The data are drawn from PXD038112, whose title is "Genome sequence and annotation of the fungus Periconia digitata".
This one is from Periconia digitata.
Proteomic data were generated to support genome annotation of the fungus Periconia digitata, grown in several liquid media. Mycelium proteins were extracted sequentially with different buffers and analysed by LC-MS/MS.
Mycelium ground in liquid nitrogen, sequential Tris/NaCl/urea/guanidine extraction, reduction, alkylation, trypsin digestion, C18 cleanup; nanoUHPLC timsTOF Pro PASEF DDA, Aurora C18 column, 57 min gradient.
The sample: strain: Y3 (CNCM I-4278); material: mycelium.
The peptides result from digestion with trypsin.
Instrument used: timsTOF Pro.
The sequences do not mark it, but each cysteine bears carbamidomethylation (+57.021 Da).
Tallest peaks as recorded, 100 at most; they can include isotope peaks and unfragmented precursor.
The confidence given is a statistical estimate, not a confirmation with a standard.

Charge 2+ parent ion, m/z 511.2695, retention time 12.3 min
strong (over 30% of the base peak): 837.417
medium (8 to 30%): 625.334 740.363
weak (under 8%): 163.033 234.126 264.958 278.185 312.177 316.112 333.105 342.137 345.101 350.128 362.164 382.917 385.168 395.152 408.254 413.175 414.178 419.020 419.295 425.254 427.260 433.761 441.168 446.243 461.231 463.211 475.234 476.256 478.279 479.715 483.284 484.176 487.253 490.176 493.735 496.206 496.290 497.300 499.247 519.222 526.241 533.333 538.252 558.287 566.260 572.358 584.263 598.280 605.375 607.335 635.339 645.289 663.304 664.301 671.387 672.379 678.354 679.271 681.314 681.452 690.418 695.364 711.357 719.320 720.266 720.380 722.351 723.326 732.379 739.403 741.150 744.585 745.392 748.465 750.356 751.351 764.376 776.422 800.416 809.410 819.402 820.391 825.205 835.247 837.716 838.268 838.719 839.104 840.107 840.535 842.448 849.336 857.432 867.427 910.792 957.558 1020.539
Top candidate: AIPDEALHR (confident, 99%)
PTMs: none
Calculated mass: 1020.5352 Da
Error: -10.6 ppm
Bonds covered: 6 of 8
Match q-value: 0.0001
Protein: NAD-dependent epimerase/dehydratase domain-containing protein (PDIGIT_LOCUS15509, A0A9W4XS65)
Location: 211-219
Explained peaks: 837.417 [y_7], 740.363 [y_6], 625.334 [y_5], 819.402 [y_7-H2O], 496.290 [y_4], 820.391 [y_7-NH3], 312.177 [y_2], 722.351 [y_6-H2O], 526.241 [b_5], 425.254 [y_3], 663.304 [internal PDEALH], 607.335 [y_5-H2O], 316.112 [internal DEA], 723.326 [y_6-NH3], 362.164 [y_6-NH3²⁺]